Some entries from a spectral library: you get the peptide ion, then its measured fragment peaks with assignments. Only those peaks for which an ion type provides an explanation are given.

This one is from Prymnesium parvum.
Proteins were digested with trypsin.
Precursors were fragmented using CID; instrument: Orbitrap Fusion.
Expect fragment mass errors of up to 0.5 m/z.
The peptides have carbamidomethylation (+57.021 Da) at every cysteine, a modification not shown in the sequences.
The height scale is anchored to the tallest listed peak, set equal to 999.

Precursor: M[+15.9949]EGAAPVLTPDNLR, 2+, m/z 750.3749
#1 pico 334.12 intens. 60 [b3]
#2 pico 402.36 intens. 25 [y3]
#3 pico 405.25 intens. 104 [b4]
#4 pico 448.20 intens. 25 [a5]
#5 pico 458.13 intens. 83 [b5-H2O]
#6 pico 476.18 intens. 285 [b5]
#7 pico 477.00 intens. 27 [b5+i]
#8 pico 614.35 intens. 325 [y5]
#9 pico 672.28 intens. 101 [b7]
#10 pico 715.30 intens. 501 [y6]
#11 pico 716.31 intens. 29 [y6+i]
#12 pico 741.42 intens. 365 [parent-H2O^2]
#13 pico 785.37 intens. 151 [b8]
#14 pico 828.42 intens. 79 [y7]
#15 pico 886.46 intens. 151 [b9]
#16 pico 1024.65 intens. 999 [y9]
#17 pico 1095.66 intens. 158 [y10]
Reliability: confident, 99%